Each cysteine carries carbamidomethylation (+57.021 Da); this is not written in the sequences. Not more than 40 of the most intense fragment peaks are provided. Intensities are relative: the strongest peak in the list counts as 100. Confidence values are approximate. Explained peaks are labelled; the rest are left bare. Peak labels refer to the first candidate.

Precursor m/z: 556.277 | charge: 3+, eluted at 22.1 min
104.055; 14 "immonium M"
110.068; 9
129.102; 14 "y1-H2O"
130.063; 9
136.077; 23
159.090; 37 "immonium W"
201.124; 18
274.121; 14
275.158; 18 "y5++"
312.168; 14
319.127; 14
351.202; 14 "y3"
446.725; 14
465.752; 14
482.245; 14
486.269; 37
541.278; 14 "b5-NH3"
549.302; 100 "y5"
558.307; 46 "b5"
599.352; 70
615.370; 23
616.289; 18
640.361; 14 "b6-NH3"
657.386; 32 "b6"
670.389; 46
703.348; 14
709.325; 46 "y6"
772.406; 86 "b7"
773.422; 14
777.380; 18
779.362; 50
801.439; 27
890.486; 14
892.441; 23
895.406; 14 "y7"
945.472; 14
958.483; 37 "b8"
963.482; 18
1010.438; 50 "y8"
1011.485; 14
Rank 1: KAVQMVDWCPTGFK, probability 0.90
Monoisotopic mass: 1665.8007 Da; Explained intensity: 50%; Bond coverage: 6 of 13

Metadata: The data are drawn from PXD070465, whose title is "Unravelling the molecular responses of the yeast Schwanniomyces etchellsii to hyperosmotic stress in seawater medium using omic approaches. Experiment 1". Digestion enzyme: trypsin. Instrument: TripleTOF 6600+.